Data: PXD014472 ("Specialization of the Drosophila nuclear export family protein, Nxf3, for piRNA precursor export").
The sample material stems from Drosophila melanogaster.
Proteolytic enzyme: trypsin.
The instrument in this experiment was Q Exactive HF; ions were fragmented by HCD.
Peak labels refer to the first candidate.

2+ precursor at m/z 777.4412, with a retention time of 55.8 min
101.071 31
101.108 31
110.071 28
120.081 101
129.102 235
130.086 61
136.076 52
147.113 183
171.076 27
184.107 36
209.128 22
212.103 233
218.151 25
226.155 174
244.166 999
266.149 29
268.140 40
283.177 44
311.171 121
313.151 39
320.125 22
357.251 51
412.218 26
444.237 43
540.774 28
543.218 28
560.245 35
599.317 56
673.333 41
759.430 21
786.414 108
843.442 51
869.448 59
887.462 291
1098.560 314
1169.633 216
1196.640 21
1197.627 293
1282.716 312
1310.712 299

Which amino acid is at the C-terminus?
Lysine (K).

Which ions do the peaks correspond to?
101.071 -> imm. Q | 101.108 -> imm. K | 129.102 -> y1-H2O | 130.086 -> y1-NH3 | 136.076 -> imm. Y | 147.113 -> y1 | 184.107 -> internal PN-CO | 212.103 -> internal PN | 226.155 -> y2-H2O | 244.166 -> y2 | 268.140 -> b2 | 311.171 -> internal PNV | 313.151 -> internal TPN | 357.251 -> y3 | 412.218 -> internal TPNV | 444.237 -> b7²⁺ | 540.774 -> b9-H2O²⁺ | 543.218 -> b4-NH3 | 560.245 -> b4 | 599.317 -> b10²⁺ | 673.333 -> b5 | 786.414 -> b6 | 869.448 -> b7-H2O | 887.462 -> b7 | 1098.560 -> b9 | 1169.633 -> a10 | 1197.627 -> b10 | 1282.716 -> a11 | 1310.712 -> b11

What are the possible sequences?
(-17.03)-QRYELLTPNVIPK
ID confidence: 0.99
Alternatives: none in contention

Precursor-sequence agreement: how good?
Against the calculated m/z of 777.4379, the error is +4.2 ppm.

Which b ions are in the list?
b2, b4, b5, b6, b7, b9, b10 and b11.

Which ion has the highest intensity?
The signal at m/z 244.166 corresponds to y2, namely the last 2 residues (PK), charge 1+.